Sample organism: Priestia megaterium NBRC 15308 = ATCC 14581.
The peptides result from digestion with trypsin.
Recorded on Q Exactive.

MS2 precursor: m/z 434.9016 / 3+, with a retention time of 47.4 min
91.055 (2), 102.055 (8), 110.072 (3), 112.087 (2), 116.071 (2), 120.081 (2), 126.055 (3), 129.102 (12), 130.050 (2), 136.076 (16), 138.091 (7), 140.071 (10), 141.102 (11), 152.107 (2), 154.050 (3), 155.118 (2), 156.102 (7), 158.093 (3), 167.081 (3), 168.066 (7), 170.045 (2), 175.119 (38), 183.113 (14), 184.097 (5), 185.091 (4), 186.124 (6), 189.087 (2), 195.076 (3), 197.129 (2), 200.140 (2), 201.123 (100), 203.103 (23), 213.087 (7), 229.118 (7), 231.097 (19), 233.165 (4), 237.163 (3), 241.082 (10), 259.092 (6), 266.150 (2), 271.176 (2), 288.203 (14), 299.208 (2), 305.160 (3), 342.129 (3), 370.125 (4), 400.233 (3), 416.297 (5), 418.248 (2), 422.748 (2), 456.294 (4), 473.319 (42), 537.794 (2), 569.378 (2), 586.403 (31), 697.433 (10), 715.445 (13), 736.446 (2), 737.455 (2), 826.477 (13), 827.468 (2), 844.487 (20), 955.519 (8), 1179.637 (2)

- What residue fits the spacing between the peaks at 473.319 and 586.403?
  Difference 113.084, in line with leucine or isoleucine (L/I) (residue mass 113.084).

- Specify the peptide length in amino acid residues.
  Residues: 11.

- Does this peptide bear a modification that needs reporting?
  No.

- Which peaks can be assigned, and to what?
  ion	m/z
imm E	102.055
imm R-NH3	112.087
y1-NH3	158.093
y1	175.119
internal-GK	186.124
y3-NH3++	200.140
a2	201.123
internal-TE-CO	203.103
internal-TE-H2O	213.087
b2	229.118
internal-TE	231.097
y4++	237.163
internal-EE-H2O	241.082
internal-EE	259.092
y2-NH3	271.176
y2	288.203
internal-LGK	299.208
y3	416.297
y7++	422.748
y4-NH3	456.294
y4	473.319
y9++	537.794
y5-NH3	569.378
y5	586.403
y6-H2O	697.433
y6	715.445
y7-H2O	826.477
y7-NH3	827.468
y7	844.487
y8-H2O	955.519

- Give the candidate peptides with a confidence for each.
  DLTEEELGKIR (0.99)

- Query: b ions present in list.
  b2.

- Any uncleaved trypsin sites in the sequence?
  1, namely after K9.

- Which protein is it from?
  Small ribosomal subunit protein uS13 (rpsM, A0A0B6AT42), residues 47 to 57.

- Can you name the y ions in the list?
  y1, y2, y3, y4, y5, y6, y7 and y9.